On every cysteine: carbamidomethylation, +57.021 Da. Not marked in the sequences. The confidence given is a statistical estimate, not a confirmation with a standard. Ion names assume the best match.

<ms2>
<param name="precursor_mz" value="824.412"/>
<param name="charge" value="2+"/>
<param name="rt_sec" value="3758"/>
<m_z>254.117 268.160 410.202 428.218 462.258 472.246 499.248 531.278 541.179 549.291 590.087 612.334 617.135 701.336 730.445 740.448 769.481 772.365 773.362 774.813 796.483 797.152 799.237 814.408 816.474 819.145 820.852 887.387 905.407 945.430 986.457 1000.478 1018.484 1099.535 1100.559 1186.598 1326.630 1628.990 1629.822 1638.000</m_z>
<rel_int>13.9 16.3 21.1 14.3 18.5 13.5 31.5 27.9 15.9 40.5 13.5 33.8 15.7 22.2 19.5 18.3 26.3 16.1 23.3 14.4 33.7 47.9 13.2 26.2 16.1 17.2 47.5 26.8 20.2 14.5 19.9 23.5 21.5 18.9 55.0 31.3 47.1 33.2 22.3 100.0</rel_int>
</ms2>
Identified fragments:
1326.63,b14-H2O
549.29,y6
612.33,b7
499.25,b6
1186.60,b12
531.28,y6-H2O
887.39,b9
1000.48,b10
1018.48,y10-H2O
410.20,b5-H2O
1099.54,b11
462.26,y5
772.37,b8
428.22,b5
Candidates: {"AGLADAICDLVSTGATL": "99%"}
Mods: only the fixed ones | Molecular formula: C69H118N18O26S | Monoisotopic mass: 1646.8185 Da | Share of listed intensity explained: 35% | Bonds covered: 8 of 16 | Termini: one end was not made by the enzyme | Order not shown by the fragments: A1-D5, T13-L17

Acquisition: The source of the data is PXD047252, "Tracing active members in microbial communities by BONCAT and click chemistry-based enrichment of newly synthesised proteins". The study covers Saccharomyces cerevisiae and Escherichia coli str. K-12 substr. W3110. Sample details: extract: newly synthesised protein eluate (amino acid-blocked streptavidin beads). The digesting enzyme was trypsin. Run on Bruker Daltonics timsTOF series.